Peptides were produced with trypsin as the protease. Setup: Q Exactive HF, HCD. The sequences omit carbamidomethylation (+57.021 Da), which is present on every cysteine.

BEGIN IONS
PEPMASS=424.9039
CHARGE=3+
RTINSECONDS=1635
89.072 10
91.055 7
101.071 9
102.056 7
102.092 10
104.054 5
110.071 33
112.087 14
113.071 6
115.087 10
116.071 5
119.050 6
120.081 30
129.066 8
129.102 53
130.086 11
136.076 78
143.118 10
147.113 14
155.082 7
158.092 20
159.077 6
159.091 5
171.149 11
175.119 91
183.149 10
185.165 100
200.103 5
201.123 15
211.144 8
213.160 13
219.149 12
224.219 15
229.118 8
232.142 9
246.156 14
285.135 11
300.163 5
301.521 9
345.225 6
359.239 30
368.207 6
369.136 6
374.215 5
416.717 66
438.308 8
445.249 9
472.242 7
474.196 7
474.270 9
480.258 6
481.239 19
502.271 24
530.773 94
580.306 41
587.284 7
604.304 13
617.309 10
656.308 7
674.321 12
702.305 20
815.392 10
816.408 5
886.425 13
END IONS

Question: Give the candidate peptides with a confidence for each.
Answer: LVVESRDDLAR (almost certain, 99%)

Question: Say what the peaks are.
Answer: 175.119: y(1), 246.156: y(2), 359.239: y(3), 474.270: y(4), 416.717: y(7)++, 481.239: y(8)++, 530.773: y(9)++, 580.306: y(10)++, 213.160: b(2), 158.092: y(1)-NH3, 185.165: a(2), 201.123: int. VE-CO, 229.118: int. VE, 474.196: int. SRDD, 102.056: immonium E, 112.087: immonium R-NH3

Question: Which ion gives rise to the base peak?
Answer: m/z 185.165 is a(2): the first 2 residues (LV), charge 1+, minus CO.